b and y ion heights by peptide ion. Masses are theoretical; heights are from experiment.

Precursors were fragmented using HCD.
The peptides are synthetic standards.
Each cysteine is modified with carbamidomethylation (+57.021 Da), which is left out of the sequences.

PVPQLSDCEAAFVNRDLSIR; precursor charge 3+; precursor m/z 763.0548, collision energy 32
175.119 = 19 y1
197.128 = 23 b2
288.203 = 1 y2
380.227 = 1 y6++
422.240 = 2 b4
486.783 = 1 y8++
488.319 = 23 y4
535.324 = 2 b5
560.317 = 2 y9++
595.836 = 4 y10++
603.346 = 2 y5
631.354 = 14 y11++
695.875 = 8 y12++
775.891 = 39 y13++
833.404 = 20 y14++
876.920 = 74 y15++
933.462 = 100 y16++
997.492 = 27 y17++
1046.018 = 88 y18++

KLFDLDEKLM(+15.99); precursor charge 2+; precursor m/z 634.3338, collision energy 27
166.053 = 86 y1
242.186 = 31 b2
279.137 = 44 y2
389.255 = 15 b3
407.232 = 17 y3
495.269 = 4 b8++
504.282 = 32 b4
513.744 = 3 y8++
536.275 = 39 y4
551.811 = 44 b9++
570.286 = 3 y9++
617.366 = 15 b5
651.302 = 31 y5
732.393 = 34 b6
764.386 = 36 y6
861.435 = 45 b7
879.413 = 37 y7
989.530 = 43 b8
1026.481 = 100 y8
1102.614 = 45 b9
1139.565 = 42 y9

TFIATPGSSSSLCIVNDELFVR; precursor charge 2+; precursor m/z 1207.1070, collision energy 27
175.119 = 5 y1
249.123 = 18 b2
274.187 = 3 y2
362.207 = 12 b3
421.256 = 4 y3
433.245 = 11 b4
534.292 = 10 b5
631.345 = 1 b6
663.382 = 5 y5
775.398 = 2 b8
778.409 = 3 y6
892.452 = 10 y7
940.465 = 100 y17++
949.463 = 1 b10
990.988 = 15 y18++
1026.507 = 2 y19++
1083.049 = 1 y20++
1104.605 = 4 y9
1149.579 = 1 b12
1264.635 = 10 y10
1377.719 = 3 y11
1422.693 = 2 b14
1464.752 = 6 y12
1521.762 = 1 b15
1551.784 = 4 y13
1638.816 = 5 y14
1725.848 = 1 y15
1782.869 = 2 y16
1879.922 = 38 y17
1980.969 = 3 y18

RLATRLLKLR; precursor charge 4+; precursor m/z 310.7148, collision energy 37
175.119 = 100 y1
270.192 = 22 b2
288.203 = 71 y2
299.693 = 95 b5++
341.230 = 11 b3
416.298 = 20 y3
442.277 = 22 b4

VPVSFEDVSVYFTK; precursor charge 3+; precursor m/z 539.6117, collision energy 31
147.113 = 7 y1
197.128 = 20 b2
296.197 = 11 b3
383.229 = 7 b4
395.229 = 6 y3
530.297 = 13 b5
558.292 = 17 y4
657.361 = 8 y5
659.340 = 17 b6
744.393 = 26 y6
774.367 = 100 b7
873.435 = 6 b8
958.488 = 6 y8

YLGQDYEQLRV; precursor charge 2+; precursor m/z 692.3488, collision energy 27
118.086 = 1 y1
274.187 = 8 y2
277.155 = 24 b2
334.176 = 5 b3
387.271 = 6 y3
462.235 = 3 b4
515.330 = 9 y4
525.764 = 2 y8++
554.275 = 2 y9++
577.262 = 4 b5
610.817 = 5 y10++
633.809 = 2 b10++
644.373 = 14 y5
740.325 = 1 b6
807.436 = 21 y6
869.368 = 1 b7
922.463 = 37 y7
997.426 = 1 b8
1050.521 = 9 y8
1107.543 = 100 y9
1110.510 = 1 b9
1220.627 = 6 y10